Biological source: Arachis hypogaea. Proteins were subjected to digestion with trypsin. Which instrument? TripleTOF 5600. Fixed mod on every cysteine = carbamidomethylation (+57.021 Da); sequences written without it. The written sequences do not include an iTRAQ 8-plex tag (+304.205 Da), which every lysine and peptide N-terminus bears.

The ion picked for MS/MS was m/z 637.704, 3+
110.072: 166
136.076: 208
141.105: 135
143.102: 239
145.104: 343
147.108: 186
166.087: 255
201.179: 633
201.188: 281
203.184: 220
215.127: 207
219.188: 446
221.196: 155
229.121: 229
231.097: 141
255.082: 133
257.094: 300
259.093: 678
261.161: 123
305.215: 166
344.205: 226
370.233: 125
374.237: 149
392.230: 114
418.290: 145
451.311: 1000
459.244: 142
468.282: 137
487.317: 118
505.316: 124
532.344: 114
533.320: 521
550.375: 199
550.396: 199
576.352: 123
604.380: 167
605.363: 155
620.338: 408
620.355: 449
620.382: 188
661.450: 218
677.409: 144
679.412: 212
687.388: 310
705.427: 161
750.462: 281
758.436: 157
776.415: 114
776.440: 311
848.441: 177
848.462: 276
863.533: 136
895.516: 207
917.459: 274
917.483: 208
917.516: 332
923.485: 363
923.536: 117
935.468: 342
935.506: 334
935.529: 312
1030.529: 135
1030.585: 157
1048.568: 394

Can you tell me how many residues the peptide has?
It has 12 residues.

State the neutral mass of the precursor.
1910.090 Da, i.e. (m/z − 1.00728) × 3.

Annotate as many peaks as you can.
* 451.311 = y1
* 550.396 = y2
* 750.462 = y4
* 532.344 = y7^2+
* 620.355 = b3
* 848.462 = b5
* 935.506 = b6
* 1048.568 = b7
* 487.317 = b2-H2O
* 917.483 = b6-H2O
* 1030.585 = b7-H2O

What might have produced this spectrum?
SLDLDSIIAEVK, probability 0.99